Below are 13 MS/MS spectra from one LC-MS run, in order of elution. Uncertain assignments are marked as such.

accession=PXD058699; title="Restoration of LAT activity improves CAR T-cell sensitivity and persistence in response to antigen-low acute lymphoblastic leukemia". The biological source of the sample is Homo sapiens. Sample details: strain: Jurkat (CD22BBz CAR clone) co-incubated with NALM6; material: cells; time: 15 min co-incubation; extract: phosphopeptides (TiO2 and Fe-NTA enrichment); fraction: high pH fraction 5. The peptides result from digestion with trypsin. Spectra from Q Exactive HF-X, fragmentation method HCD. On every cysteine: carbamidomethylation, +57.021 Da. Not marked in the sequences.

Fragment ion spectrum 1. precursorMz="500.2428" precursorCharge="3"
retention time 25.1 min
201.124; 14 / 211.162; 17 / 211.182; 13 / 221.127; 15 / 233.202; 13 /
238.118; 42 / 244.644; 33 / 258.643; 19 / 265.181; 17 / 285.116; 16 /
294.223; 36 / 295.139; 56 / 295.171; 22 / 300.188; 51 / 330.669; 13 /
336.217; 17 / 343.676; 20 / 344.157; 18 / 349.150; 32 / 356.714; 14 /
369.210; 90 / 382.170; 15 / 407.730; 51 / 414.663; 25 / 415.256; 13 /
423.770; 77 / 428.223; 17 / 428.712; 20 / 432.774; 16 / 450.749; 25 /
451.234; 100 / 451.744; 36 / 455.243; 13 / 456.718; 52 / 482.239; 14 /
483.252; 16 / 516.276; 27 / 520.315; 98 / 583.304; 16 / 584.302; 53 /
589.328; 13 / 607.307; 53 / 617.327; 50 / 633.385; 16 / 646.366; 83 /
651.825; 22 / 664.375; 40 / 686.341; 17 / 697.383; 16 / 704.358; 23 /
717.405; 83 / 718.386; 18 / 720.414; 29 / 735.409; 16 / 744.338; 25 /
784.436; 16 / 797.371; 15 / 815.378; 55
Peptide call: R[+6.0201]HS[+79.9663]FTSLTM[+15.9949]ANK[+4.0251] - 0.80 or R[+6.0201]HSFTS[+79.9663]LTM[+15.9949]ANK[+4.0251] - 0.10 or R[+6.0201]HSFT[+79.9663]SLTM[+15.9949]ANK[+4.0251] - 0.05
Too few site-determining ions to place the modification firmly.
Organism: Homo sapiens
Precursor neutral mass: 1497.707 Da
Annotation for the first candidate: {"b4-H3PO4^2": 258.643, "y2": 265.181, "b2": 300.188, "y3": 336.217, "b5-H2O^2": 349.150, "b3-H3PO4": 369.210, "y4": 483.252, "b4-H3PO4": 516.276, "y5": 584.302, "b5-H3PO4": 617.327, "y6-CH4SO": 633.385, "y6": 697.383, "b6-H3PO4": 704.358, "y7-CH4SO": 720.414}

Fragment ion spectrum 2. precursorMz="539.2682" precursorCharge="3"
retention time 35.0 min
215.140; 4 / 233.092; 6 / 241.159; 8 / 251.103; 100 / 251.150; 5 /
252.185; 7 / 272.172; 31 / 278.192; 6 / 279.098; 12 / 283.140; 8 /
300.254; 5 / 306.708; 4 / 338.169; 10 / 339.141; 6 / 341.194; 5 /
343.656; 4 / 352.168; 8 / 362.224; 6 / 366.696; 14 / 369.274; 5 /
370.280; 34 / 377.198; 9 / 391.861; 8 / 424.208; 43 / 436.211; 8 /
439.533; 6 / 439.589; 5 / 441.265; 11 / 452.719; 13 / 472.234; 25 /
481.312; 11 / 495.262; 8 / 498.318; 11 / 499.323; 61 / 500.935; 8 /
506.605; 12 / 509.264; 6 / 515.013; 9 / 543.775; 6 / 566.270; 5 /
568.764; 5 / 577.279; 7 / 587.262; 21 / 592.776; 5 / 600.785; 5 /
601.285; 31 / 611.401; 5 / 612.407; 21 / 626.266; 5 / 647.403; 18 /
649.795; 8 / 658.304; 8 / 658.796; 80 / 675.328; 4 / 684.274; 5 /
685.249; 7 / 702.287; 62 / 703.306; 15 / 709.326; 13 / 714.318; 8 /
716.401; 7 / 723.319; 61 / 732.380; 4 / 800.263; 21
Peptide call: SNHLNHVS[+79.9663]PGQLTK[+4.0251] - 0.55
Precursor neutral mass: 1614.783 Da
Annotation: {"y2": 252.185, "b3": 339.141, "b6-NH3^2": 343.656, "b6^2": 352.168, "b8-H3PO4^2": 436.211, "prec-H3PO4^3": 506.605, "b5": 566.270, "b11-H3PO4^2": 577.279, "b11^2": 626.266, "y6": 647.403}

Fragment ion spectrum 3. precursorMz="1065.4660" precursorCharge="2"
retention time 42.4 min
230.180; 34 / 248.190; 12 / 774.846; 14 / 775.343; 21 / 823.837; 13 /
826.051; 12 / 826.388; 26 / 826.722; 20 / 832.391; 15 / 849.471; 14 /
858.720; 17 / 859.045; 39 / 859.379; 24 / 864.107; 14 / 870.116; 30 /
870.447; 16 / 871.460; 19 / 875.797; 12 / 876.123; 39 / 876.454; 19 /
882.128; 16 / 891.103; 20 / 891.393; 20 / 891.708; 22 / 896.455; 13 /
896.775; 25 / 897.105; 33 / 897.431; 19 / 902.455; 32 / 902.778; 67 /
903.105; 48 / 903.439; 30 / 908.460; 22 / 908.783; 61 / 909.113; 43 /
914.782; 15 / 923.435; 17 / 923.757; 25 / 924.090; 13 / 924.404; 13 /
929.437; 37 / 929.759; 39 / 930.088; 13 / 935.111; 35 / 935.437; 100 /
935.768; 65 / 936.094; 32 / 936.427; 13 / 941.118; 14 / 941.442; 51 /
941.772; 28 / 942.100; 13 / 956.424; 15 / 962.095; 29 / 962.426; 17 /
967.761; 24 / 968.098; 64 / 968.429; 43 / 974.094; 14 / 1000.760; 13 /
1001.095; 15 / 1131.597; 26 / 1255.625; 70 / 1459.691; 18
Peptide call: TEENVSDGS[+79.9663]PNAGSVEQTPK[+4.0251] - 0.15 or TEENVSDGSPNAGSVEQT[+79.9663]PK[+4.0251] - 0.15 or TEENVS[+79.9663]DGSPNAGSVEQTPK[+4.0251] - 0.10 or T[+79.9663]EENVSDGSPNAGSVEQTPK[+4.0251] - 0.05
Too few site-determining ions to place the modification firmly.
Precursor neutral mass: 2128.917 Da
Annotation for the first candidate: {"y2-H2O": 230.180, "y2": 248.190, "y8": 849.471, "y11": 1131.597, "y15-H3PO4": 1459.691}

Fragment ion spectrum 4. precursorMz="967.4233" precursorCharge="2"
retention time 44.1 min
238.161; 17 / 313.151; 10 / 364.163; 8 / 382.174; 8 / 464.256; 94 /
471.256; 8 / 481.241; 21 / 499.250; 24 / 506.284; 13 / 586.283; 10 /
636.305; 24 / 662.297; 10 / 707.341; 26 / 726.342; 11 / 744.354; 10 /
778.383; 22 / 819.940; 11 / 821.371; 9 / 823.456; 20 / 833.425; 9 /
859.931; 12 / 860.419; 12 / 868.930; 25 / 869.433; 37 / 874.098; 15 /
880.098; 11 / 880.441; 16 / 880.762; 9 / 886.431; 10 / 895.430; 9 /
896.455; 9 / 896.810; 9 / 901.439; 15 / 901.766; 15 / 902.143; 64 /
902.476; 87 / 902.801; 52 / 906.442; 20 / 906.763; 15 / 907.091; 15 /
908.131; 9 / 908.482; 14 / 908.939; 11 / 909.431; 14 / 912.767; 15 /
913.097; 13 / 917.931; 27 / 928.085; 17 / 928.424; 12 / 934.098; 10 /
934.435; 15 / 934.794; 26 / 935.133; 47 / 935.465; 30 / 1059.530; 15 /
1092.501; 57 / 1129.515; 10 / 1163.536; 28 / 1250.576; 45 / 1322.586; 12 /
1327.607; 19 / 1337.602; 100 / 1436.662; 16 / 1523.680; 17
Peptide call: AS[+79.9663]ATSVSSAGEQAAGDPEGR[+6.0201] - 0.50 or ASAT[+79.9663]SVSSAGEQAAGDPEGR[+6.0201] - 0.25 or ASATS[+79.9663]VSSAGEQAAGDPEGR[+6.0201] - 0.15
Too few site-determining ions to place the modification firmly.
Organism: Homo sapiens
Precursor neutral mass: 1932.832 Da
Annotation for the first candidate: {"y2": 238.161, "b4-H3PO4": 313.151, "y4": 464.256, "b6-H3PO4": 499.250, "b7-H3PO4": 586.283, "y6": 636.305, "y7": 707.341, "b9-H3PO4": 744.354, "y8": 778.383, "y9": 906.442, "y11": 1092.501, "b13-H3PO4": 1129.515, "y12": 1163.536, "y13": 1250.576, "y14": 1337.602, "y15": 1436.662}

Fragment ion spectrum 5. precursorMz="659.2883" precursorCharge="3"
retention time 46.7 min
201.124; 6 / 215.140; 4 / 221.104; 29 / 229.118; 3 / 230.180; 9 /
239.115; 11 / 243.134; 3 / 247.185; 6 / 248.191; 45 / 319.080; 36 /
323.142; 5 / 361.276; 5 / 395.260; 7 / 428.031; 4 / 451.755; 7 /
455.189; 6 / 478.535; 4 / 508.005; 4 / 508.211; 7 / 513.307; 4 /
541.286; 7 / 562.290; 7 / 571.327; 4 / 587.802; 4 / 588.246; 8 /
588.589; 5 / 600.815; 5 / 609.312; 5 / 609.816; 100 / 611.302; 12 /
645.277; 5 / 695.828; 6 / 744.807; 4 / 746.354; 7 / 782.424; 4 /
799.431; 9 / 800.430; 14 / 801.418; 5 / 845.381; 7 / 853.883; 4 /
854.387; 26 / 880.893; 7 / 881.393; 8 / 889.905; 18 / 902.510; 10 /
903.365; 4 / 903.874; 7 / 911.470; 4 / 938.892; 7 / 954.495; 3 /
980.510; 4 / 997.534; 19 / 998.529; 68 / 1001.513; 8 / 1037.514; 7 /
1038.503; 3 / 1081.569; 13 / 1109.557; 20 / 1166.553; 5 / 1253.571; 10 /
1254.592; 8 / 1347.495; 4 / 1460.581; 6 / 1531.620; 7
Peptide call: VASETHSEGS[+79.9663]EYEELPK[+4.0251] - 0.70 or VASETHS[+79.9663]EGSEYEELPK[+4.0251] - 0.30
Too few site-determining ions to place the modification firmly.
Organism: Homo sapiens
Precursor neutral mass: 1974.843 Da
Annotation for the first candidate: {"y2-H2O": 230.180, "y2": 248.191, "y3": 361.276, "int SETH": 455.189, "y12-H3PO4^2": 695.828, "y12^2": 744.807, "y13-H3PO4^2": 746.354, "y6": 782.424, "y15-H3PO4^2": 854.387, "y16-H3PO4^2": 889.905, "y15^2": 903.365, "y15^2 iso1": 903.874, "y7": 911.470, "y16^2": 938.892, "y9-H3PO4": 1037.514, "y10-H3PO4": 1166.553, "y11-H3PO4": 1253.571}

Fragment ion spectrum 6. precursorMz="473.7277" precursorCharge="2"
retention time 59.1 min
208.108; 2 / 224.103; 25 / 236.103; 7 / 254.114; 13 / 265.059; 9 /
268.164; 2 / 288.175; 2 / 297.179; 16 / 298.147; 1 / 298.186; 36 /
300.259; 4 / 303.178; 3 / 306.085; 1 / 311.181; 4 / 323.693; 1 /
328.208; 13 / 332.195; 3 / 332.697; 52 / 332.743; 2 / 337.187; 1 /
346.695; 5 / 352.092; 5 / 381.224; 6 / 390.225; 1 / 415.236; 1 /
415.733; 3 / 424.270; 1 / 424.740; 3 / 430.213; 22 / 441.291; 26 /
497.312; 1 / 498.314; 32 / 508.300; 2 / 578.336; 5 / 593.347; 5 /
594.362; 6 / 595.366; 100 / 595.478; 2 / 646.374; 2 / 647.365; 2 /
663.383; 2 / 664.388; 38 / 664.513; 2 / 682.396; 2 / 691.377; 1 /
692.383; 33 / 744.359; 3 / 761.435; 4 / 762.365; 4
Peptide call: SPS[+79.9663]PGLFR[+6.0201] - 0.99
Theoretical neutral mass: 945.4417 Da
Mass error: -0.9 ppm
Organism: Homo sapiens
Precursor neutral mass: 945.441 Da
Annotation: {"b3-H3PO4": 254.114, "int PS[+79.9663]": 265.059, "int PGL": 268.164, "y5^2": 298.186, "y2-NH3": 311.181, "y2": 328.208, "y6-H3PO4^2": 332.697, "b3": 352.092, "y7-H3PO4^2": 381.224, "int PGLF": 415.236, "y3-NH3": 424.270, "prec-H3PO4^2": 424.740, "y7^2": 430.213, "y3": 441.291, "y4": 498.314, "y5-NH3": 578.336, "y5": 595.366, "y6-H3PO4": 664.388, "y6-H2O": 744.359, "y7-H3PO4": 761.435, "y6": 762.365}

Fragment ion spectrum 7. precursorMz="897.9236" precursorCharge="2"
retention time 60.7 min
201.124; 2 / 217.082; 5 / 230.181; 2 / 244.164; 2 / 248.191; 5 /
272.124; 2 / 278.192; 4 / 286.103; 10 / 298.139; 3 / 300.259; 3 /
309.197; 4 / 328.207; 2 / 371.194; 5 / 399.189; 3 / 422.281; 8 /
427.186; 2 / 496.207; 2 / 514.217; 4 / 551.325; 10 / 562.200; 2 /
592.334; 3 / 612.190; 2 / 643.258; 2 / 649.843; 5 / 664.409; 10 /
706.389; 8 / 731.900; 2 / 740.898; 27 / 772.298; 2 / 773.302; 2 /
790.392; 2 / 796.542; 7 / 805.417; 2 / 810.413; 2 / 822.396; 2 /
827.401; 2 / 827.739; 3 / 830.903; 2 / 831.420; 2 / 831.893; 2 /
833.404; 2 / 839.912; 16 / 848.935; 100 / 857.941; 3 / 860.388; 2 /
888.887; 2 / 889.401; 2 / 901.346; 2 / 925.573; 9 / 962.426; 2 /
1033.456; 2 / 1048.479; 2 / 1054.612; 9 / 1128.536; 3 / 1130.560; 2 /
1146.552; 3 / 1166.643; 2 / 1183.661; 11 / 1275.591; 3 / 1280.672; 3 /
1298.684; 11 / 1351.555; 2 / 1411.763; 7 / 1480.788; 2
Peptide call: SES[+79.9663]LDEEEK[+4.0251]LELQR[+6.0201] - 0.99
Theoretical neutral mass: 1793.8329 Da
Mass error: -0.2 ppm
Organism: Homo sapiens
Precursor neutral mass: 1793.833 Da
Annotation: {"b2": 217.082, "b3-H3PO4": 286.103, "y2": 309.197, "int ELQ": 371.194, "b4-H3PO4": 399.189, "y3": 422.281, "b5-H3PO4": 514.217, "y4": 551.325, "y9^2": 592.334, "b5": 612.190, "b6-H3PO4": 643.258, "y10^2": 649.843, "y5": 664.409, "y11^2": 706.389, "y12-H3PO4^2": 740.898, "b7-H3PO4": 772.298, "y6": 796.542, "y13-H3PO4^2": 805.417, "prec-H3PO4^2": 848.935, "prec-NH3^2": 889.401, "b8-H3PO4": 901.346, "y7": 925.573, "b9-H3PO4": 1033.456, "y8": 1054.612, "b10-H3PO4": 1146.552, "y9-NH3": 1166.643, "y9": 1183.661, "b11-H3PO4": 1275.591, "y10-H2O": 1280.672, "y10": 1298.684, "y11": 1411.763, "y12-H3PO4": 1480.788}

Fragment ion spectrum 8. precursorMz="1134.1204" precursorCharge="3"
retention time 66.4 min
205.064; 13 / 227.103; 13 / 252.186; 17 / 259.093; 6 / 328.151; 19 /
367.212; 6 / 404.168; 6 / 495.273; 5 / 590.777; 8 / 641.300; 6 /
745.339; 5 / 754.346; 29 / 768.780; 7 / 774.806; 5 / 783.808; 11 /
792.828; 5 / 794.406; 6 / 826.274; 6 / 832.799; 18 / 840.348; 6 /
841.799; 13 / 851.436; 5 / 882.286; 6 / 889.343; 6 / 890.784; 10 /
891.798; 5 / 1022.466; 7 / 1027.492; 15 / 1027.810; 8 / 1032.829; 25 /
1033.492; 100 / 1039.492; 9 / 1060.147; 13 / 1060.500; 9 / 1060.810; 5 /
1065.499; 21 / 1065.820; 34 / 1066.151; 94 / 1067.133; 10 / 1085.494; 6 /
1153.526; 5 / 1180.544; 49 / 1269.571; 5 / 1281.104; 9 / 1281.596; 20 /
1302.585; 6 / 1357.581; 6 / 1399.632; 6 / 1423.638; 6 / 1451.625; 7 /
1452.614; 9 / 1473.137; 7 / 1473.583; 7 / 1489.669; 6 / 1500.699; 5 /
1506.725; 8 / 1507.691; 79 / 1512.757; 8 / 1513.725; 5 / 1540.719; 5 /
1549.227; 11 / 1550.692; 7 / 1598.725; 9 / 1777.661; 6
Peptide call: EHHPEEGS[+79.9663]SGS[+79.9663]EVEEIPETPCESQGEELK[+4.0251] - 0.30 or EHHPEEGSS[+79.9663]GS[+79.9663]EVEEIPETPCESQGEELK[+4.0251] - 0.30 or EHHPEEGS[+79.9663]S[+79.9663]GSEVEEIPETPCESQGEELK[+4.0251] - 0.30
Too few site-determining ions to place the modification firmly.
Organism: Homo sapiens
Precursor neutral mass: 3399.339 Da
Annotation for the first candidate: {"int PET": 328.151, "b3": 404.168, "y10^2": 590.777, "y11^2": 641.300, "y13-H2O^2": 745.339, "y13^2": 754.346, "b14^2": 826.274, "b15-H3PO4^2": 841.799, "b15^2": 890.784, "y10": 1180.544, "y11": 1281.596, "y13-H2O": 1489.669, "y13": 1507.691}

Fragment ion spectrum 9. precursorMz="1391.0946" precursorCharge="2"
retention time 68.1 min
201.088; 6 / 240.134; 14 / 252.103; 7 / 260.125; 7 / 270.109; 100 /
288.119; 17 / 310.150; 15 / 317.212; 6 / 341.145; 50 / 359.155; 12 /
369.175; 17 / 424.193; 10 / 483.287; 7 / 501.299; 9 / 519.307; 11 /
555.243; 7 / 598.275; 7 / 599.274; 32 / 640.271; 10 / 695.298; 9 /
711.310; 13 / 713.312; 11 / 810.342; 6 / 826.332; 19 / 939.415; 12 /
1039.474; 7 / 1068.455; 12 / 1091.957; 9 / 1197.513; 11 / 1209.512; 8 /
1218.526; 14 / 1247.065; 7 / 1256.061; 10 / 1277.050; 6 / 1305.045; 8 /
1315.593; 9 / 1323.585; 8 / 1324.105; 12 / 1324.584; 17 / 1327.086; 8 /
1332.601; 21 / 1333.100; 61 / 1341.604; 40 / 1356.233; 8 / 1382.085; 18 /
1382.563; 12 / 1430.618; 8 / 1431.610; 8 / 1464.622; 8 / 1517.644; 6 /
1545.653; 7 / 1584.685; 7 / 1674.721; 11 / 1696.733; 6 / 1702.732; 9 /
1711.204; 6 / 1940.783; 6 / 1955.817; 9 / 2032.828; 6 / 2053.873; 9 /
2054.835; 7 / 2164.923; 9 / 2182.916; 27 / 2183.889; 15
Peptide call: TAHNSEADLEESFNEHELEPSS[+79.9663]PK[+4.0251] - 0.85 or TAHNSEADLEESFNEHELEPS[+79.9663]SPK[+4.0251] - 0.15
Too few site-determining ions to place the modification firmly.
Theoretical neutral mass: 2780.1752 Da
Mass error: -0.2 ppm
Organism: Homo sapiens
Precursor neutral mass: 2780.175 Da
Annotation for the first candidate: {"int SEA-H2O": 270.109, "int SEA": 288.119, "b3": 310.150, "y3-H3PO4": 317.212, "b4": 424.193, "y5-H3PO4": 501.299, "y5": 599.274, "b6": 640.271, "b7": 711.310, "b8": 826.332, "b9": 939.415, "b10": 1068.455, "b19^2": 1091.957, "b11": 1197.513, "y10-H2O": 1218.526, "y22-H3PO4^2": 1256.061, "y22^2": 1305.045, "y11-H2O": 1332.601, "prec-H2O^2": 1382.085, "prec-NH3^2": 1382.563, "b13": 1431.610, "a14": 1517.644, "b14": 1545.653, "y13": 1584.685, "b15": 1674.721, "y14-NH3": 1696.733, "b17": 1940.783, "b18": 2053.873, "b19-H2O": 2164.923, "b19": 2182.916}

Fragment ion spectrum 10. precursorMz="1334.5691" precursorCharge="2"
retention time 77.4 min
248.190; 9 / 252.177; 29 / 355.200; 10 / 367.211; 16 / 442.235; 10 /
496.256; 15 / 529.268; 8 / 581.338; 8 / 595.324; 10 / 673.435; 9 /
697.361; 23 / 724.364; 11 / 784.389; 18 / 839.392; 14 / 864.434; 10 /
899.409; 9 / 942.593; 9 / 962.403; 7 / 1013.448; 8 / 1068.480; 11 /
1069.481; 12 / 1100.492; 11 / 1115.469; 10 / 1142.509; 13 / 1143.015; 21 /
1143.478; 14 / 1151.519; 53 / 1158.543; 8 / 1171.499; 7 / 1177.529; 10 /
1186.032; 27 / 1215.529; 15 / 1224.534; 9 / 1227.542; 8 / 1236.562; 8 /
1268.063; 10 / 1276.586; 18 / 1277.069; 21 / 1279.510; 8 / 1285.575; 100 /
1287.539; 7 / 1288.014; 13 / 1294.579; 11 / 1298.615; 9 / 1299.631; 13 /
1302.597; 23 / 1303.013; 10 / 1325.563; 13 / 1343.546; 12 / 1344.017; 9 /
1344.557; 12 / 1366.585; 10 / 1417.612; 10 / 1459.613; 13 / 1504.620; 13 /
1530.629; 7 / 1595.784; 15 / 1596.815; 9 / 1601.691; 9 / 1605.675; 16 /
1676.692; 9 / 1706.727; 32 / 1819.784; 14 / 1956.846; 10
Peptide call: AQS[+79.9663]PFTHITTSDSFNDDEVESEK[+4.0251] - 0.95
Theoretical neutral mass: 2667.1163 Da
Mass error: +2.7 ppm
Organism: Homo sapiens
Precursor neutral mass: 2667.124 Da
Annotation: {"y3": 367.211, "y4": 496.256, "y5": 595.324, "y6": 724.364, "y7": 839.392, "b8-H3PO4": 864.434, "b8": 962.403, "y9": 1068.480, "y9 iso1": 1069.481, "y20-H2O^2": 1142.509, "y20-NH3^2": 1143.015, "y20^2": 1151.519, "y21-H3PO4^2": 1186.032, "y10": 1215.529, "prec-H3PO4^2": 1285.575, "prec-H2O^2": 1325.563, "b12": 1366.585, "y12": 1417.612, "y13": 1504.620, "y14": 1605.675, "y15": 1706.727, "y16": 1819.784, "y17": 1956.846}

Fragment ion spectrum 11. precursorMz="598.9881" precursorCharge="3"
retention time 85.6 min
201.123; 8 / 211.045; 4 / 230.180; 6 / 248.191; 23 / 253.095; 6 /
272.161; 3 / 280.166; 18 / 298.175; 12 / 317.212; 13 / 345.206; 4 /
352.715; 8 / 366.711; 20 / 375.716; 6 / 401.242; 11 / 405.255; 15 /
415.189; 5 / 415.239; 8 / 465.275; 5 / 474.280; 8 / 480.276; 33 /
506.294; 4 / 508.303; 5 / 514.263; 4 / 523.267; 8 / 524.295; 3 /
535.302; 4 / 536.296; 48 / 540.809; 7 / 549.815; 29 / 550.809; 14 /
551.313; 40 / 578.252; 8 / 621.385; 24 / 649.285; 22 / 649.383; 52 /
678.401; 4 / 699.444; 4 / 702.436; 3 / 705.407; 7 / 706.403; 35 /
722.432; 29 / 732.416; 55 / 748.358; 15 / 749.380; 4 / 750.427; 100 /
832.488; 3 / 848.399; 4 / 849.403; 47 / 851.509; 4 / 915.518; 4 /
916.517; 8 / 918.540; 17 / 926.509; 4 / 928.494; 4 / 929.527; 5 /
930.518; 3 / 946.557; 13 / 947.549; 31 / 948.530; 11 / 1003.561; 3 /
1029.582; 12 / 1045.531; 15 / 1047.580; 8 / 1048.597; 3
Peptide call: R[+6.0201]EIMLTPVTVAYS[+79.9663]PK[+4.0251] - 0.99
Theoretical neutral mass: 1793.9396 Da
Mass error: +1.6 ppm
Organism: Homo sapiens
Precursor neutral mass: 1793.942 Da
Annotation: {"int VT": 201.123, "y2-H2O": 230.180, "y2": 248.191, "int TVA": 272.161, "int TPV-H2O": 280.166, "int TPV": 298.175, "y3-H3PO4": 317.212, "b6-H2O^2": 366.711, "b6^2": 375.716, "b3": 405.255, "y3": 415.189, "b7-H2O^2": 415.239, "y9-H3PO4^2": 474.280, "y4-H3PO4": 480.276, "a4": 508.303, "y9-H2O^2": 514.263, "y9^2": 523.267, "b9^2": 524.295, "b4": 536.296, "y5-H3PO4": 551.313, "y4": 578.252, "a5": 621.385, "y5": 649.285, "b5": 649.383, "a6": 722.432, "b6-H2O": 732.416, "y6": 748.358, "b6": 750.427, "y7": 849.403, "b8-NH3": 929.527, "b8": 946.557, "y9-H3PO4": 947.549, "b9-H2O": 1029.582, "y9": 1045.531, "y10-H3PO4": 1048.597}

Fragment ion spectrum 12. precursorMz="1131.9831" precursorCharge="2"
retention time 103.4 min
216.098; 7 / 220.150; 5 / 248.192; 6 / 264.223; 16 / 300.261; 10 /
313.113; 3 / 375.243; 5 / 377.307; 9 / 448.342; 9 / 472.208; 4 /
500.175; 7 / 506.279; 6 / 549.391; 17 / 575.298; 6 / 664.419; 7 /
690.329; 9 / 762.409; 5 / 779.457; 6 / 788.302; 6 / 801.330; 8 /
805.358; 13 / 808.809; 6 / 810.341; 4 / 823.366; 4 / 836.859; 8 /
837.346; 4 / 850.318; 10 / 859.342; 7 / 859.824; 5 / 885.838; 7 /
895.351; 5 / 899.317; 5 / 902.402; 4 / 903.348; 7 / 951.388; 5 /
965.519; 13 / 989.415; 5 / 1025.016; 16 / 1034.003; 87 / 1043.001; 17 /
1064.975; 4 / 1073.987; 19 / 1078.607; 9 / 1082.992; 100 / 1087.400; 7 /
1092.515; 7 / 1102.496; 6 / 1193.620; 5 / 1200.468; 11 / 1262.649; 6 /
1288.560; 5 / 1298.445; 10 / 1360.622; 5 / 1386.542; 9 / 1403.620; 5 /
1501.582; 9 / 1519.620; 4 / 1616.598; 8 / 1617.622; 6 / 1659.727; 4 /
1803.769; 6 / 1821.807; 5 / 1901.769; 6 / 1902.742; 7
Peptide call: R[+6.0201]GTGQS[+79.9663]DDS[+79.9663]DIWDDTALIK[+4.0251] - 0.98
Theoretical neutral mass: 2261.9488 Da
Mass error: +1.3 ppm
Organism: Homo sapiens
Precursor neutral mass: 2261.952 Da
Annotation: {"int GTG": 216.098, "b2": 220.150, "y2": 264.223, "y3": 377.307, "y4": 448.342, "b5": 506.279, "y5": 549.391, "b6-H3PO4": 575.298, "y6": 664.419, "b7-H3PO4": 690.329, "y7-NH3": 762.409, "y7": 779.457, "b7": 788.302, "b8-H3PO4": 805.358, "b14-H3PO4^2": 808.809, "b15-H3PO4^2": 859.342, "b15-H2O^2": 899.317, "b8": 903.348, "b17-H3PO4^2": 951.388, "y8": 965.519, "y9": 1078.607, "prec-H3PO4^2": 1082.992, "y10": 1193.620, "b11-H3PO4": 1200.468, "y11-H3PO4": 1262.649, "b11": 1298.445, "y11": 1360.622, "b12-H3PO4": 1386.542, "b13-H3PO4": 1501.582, "b14-H3PO4": 1616.598, "y14-H3PO4": 1659.727, "b17-H3PO4": 1901.769}

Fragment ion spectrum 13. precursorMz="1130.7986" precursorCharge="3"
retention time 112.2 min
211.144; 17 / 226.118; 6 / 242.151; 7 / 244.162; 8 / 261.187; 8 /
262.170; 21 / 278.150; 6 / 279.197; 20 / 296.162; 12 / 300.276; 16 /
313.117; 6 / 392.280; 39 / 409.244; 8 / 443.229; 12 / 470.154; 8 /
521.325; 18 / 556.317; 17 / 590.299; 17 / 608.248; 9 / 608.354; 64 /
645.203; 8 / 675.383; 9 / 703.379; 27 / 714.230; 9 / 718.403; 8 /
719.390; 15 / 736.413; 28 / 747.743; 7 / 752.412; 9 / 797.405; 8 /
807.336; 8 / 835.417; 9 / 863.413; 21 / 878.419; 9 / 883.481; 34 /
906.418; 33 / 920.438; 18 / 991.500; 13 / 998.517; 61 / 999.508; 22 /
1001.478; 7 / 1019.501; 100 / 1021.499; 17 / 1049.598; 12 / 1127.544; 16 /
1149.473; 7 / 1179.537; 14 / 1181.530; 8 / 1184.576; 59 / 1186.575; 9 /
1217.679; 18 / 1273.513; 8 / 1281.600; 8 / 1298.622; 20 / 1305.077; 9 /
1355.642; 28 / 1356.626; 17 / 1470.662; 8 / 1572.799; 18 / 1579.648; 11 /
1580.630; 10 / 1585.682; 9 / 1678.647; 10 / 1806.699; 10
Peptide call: LPPTFFCGVCSDT[+79.9663]DEDNGNGEDFQSELQK[+4.0251] - 0.65 or LPPTFFCGVCS[+79.9663]DTDEDNGNGEDFQSELQK[+4.0251] - 0.35
Too few site-determining ions to place the modification firmly.
Organism: Homo sapiens
Precursor neutral mass: 3389.374 Da
Annotation for the first candidate: {"b2": 211.144, "int LQ": 242.151, "y2-H2O": 261.187, "y2-NH3": 262.170, "y2": 279.197, "y5-NH3^2": 296.162, "y3": 392.280, "b4": 409.244, "int PPTF": 443.229, "y4": 521.325, "b5": 556.317, "int PPTFF": 590.299, "y5": 608.354, "a6": 675.383, "b6": 703.379, "y6-H2O": 718.403, "y6-NH3": 719.390, "y6": 736.413, "a7": 835.417, "b7": 863.413, "y7": 883.481, "b8": 920.438, "y8": 998.517, "b9-H2O": 1001.478, "b9": 1019.501, "y9": 1127.544, "b10": 1179.537, "y10": 1184.576, "y11-NH3": 1281.600, "y11": 1298.622, "y12": 1355.642, "b14-H3PO4": 1579.648, "b15": 1806.699}